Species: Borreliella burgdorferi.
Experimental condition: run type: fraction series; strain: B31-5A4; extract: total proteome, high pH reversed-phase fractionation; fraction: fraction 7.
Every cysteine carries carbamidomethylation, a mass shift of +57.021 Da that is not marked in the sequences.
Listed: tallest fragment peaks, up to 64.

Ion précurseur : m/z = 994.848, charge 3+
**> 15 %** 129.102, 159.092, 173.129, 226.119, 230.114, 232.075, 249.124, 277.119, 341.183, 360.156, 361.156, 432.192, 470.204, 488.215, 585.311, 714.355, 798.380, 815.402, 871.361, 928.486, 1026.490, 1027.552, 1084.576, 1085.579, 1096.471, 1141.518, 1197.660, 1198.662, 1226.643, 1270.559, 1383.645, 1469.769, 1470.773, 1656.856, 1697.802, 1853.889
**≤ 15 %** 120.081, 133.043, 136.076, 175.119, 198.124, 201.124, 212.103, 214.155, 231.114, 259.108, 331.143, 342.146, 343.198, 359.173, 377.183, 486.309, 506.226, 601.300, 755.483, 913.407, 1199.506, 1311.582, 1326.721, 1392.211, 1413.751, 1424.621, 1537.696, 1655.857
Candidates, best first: {"SICAVPIKFIGVGEKIEDLDSFYPER": "confident"}
PTMs: only the fixed ones
Intensity explained: 32%
Cleavages seen: 13 of 25
Measured neutral mass: 2981.522 Da
Order taken from the database: S1-I2, P6-I10, G11-V12, G13-K15, S21-E25
Labelled peaks: 120.081: immonium F, 133.043: immonium C(cam), 136.076: immonium Y, 173.129: a2, 175.119: y1, 201.124: b2, 331.143: internal CAV, 361.156: b3, 432.192: b4, 486.309: internal PIKF, 798.380: y6, 913.407: y7, 1026.490: y8, 1084.576: b20-NH3++, 1141.518: y9, 1226.643: y21++, 1270.559: y10, 1383.645: y11, 1697.802: y14, 1853.889: y16